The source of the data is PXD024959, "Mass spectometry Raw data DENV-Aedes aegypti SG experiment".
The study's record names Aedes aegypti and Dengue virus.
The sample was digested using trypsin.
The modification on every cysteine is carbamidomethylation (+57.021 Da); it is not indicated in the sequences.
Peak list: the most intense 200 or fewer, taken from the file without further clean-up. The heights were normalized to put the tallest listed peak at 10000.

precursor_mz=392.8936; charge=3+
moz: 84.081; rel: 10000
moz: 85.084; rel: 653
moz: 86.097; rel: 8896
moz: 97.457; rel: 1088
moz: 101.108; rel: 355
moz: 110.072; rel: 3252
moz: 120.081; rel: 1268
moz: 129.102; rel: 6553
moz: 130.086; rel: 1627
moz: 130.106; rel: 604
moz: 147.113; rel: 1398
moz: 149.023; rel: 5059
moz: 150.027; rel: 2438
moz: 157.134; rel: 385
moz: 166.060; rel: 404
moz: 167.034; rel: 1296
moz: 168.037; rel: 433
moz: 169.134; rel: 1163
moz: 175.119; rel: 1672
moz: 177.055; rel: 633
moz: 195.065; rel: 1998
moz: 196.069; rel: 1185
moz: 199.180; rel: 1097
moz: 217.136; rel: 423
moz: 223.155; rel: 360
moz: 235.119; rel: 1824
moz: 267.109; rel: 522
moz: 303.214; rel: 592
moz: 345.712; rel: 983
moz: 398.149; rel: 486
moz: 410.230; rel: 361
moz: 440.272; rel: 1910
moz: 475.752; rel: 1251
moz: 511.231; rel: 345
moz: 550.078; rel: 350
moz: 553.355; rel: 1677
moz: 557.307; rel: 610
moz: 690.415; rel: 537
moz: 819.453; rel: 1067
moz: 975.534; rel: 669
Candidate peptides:
* ILMEHIHKR, 0.99
Elemental formula: C52H89N17O12S | Calculated monoisotopic mass: 1175.6597 Da | Precursor mass error: -0.6 ppm | Bond coverage: 7 of 8 | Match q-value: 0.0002 | Measured neutral mass: 1175.659 Da
Explained peaks: 84.08 imm. K-NH3, 86.10 imm. L/I, 110.07 imm. H, 440.27 y3, 553.36 y4, 175.12 y1, 475.75 y7++, 199.18 a2, 819.45 y6, 345.71 y5++, 85.08 imm. K-NH3 iso1, 303.21 y2, 690.42 y5, 398.15 internal-MEH, 410.23 y6++, 101.11 imm. K, 511.23 internal-LMEH